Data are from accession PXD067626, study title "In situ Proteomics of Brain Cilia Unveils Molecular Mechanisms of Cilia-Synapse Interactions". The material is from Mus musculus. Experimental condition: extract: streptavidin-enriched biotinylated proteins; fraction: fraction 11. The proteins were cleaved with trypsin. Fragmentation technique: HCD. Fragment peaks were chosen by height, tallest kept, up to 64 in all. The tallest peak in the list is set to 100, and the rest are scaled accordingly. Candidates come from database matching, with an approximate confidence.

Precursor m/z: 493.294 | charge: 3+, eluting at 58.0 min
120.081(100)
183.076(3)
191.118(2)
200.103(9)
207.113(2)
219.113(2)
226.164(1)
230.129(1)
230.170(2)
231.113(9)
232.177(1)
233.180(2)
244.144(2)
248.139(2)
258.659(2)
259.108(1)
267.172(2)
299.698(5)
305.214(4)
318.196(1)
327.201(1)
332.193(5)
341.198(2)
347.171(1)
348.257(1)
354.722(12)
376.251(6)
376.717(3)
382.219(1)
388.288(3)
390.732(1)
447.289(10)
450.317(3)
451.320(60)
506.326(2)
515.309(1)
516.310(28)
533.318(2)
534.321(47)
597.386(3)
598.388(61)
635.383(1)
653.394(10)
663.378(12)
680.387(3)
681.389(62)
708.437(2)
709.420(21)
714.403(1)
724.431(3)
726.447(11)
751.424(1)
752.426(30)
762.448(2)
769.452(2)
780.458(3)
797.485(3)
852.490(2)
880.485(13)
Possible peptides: {"[TMTpro]-AASFAQFK[TMTpro]": "99%"}
Formula: C57[13C]14H110N12[15N]4O17; Theoretical neutral mass: 1476.8586 Da; Bond coverage: 7 of 7; Observed mass: 1476.860 Da; Termini: one end was not made by the enzyme
Ion assignments:
y1	451.320
y1++	226.164
y2	598.388
y2++	299.698
y3	726.447
y4	797.485
b1	376.251
b2	447.289
b3	534.321
b4	681.389
b5	752.426
b6	880.485
y3-H2O	708.437
y3-NH3	709.420
y4-NH3	780.458
y4-NH3++	390.732
b3-H2O	516.310
b4-H2O	663.378
a1	348.257
a3	506.326
a4	653.394
a5	724.431
a6	852.490
internal FA-CO	191.118
internal AQ	200.103
internal FA	219.113
internal FAQ	347.171
imm F	120.081
whole tag	305.214